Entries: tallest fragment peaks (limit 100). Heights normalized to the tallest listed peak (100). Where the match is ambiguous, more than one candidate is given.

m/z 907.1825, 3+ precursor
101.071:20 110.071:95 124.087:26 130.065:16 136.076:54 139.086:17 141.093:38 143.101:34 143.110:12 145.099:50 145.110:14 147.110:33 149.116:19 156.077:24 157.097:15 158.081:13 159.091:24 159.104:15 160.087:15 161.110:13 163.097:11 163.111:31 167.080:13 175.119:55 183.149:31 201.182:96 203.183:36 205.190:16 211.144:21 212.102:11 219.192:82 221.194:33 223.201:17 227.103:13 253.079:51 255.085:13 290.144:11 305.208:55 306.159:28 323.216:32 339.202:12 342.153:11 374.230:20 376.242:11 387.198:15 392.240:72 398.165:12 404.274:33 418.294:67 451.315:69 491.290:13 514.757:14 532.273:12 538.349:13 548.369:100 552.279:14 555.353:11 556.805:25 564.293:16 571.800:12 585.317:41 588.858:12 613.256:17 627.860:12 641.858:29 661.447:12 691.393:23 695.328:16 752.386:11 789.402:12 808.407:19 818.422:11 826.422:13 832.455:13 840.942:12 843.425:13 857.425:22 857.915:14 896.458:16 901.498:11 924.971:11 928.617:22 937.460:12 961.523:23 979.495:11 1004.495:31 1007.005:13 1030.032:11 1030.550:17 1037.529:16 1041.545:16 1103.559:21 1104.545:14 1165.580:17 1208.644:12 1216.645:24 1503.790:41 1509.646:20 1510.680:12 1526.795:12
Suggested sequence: [iTRAQ8plex]-LHEELDTVLGDHQGPLLPK[iTRAQ8plex] 99%
Chemical formula: C108[13C]14H199N31[15N]2O36
Monoisotopic mass: 2718.5166 Da
Precursor error: +3.3 ppm
Share of listed intensity explained: 23%
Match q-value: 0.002
Protein: Cytochrome P450 (C7M84_004798, A0A3R7MAK3)
Protein positions: 665-683
Taxon: Penaeus vannamei
Precursor neutral mass: 2718.526 Da
Residues whose order the peaks leave open: E3-D6, V8-D11, H12-Q13, P15-L16
Peak assignments: y2 at 548.369, immonium H at 110.071, y1 at 451.315, b1 at 418.294, whole tag at 305.208, y6 at 928.617, immonium Q at 101.071, b13++ at 896.458, b6 at 1041.545, y8-NH3++ at 588.858, y3 at 661.447, b11 at 1526.795, b7++ at 571.800, b2 at 555.353, parent-NH3+++ at 901.498, b14++ at 924.971, b16++ at 1030.032

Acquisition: Organism(s): Penaeus vannamei. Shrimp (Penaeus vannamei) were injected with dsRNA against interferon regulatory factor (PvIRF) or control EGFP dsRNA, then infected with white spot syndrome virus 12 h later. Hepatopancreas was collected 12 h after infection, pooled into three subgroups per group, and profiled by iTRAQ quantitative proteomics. Sample details: material: hepatopancreas; treatment: white spot syndrome virus infection; time: 12 h post infection. Digested with trypsin. Instrument | Q Exactive HF.